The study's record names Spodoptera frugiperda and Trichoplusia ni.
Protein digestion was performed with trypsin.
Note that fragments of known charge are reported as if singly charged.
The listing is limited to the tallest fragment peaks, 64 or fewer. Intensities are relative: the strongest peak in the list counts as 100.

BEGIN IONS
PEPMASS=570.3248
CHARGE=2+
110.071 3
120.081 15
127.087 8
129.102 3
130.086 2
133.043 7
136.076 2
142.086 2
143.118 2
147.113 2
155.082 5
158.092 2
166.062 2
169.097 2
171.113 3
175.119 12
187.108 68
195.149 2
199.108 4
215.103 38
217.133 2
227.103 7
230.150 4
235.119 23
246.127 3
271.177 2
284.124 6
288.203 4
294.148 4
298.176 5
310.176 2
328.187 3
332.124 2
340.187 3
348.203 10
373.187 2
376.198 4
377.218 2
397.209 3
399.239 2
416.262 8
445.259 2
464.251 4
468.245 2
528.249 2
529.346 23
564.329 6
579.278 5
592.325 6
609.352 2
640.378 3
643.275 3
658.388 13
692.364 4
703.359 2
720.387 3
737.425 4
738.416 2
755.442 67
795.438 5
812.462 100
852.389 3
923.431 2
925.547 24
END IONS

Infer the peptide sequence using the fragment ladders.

Since the precursor at m/z 570.3248 has charge 2+, its neutral mass is 1138.635 Da.

Stepping through the y ions from the C-terminus, beginning from water plus a proton (19.018):
y1 175.119: +156.101 = R
y2 288.203: +113.084 = L/I
y3 416.262: +128.059 = Q
y4 529.346: +113.084 = L/I
y5 658.388: +129.042 = E
y6 755.442: +97.054 = P
y7 812.462: +57.020 = G
y8 925.547: +113.085 = L/I
Beyond the last y ion, up to the whole peptide (MH+): 214.10 = a gap consistent with D + V

Reading from the N-terminal end, the b series starts at a proton (1.007):
b2 215.103: +214.096 = a gap consistent with D + V
b3 328.187: +113.084 = L/I

Sequence with mass gaps: [214.096 Da]LGPELQLR. Mass does not tell L from I, so L stands for either.

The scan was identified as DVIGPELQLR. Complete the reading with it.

DV accounts for the 214.096 gap (calc. 214.095).
The peptide's calculated mass is 1138.635 Da.

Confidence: 0.99
Ions assigned: 127.087: internal GP-CO; 143.118: internal IG-CO; 155.082: internal GP; 158.092: y1-NH3; 171.113: internal IG; 175.119: y1; 187.108: a2; 199.108: internal PE-CO; 215.103: b2; 227.103: internal PE; 271.177: y2-NH3; 284.124: internal GPE; 288.203: y2; 310.176: b3-H2O; 328.187: b3; 340.187: internal PEL; 397.209: internal IGPE; 399.239: y3-NH3; 416.262: y3; 464.251: b5-H2O; 468.245: internal PELQ; 529.346: y4; 640.378: y5-H2O; 658.388: y5; 737.425: y6-H2O; 738.416: y6-NH3; 755.442: y6; 795.438: y7-NH3; 812.462: y7; 925.547: y8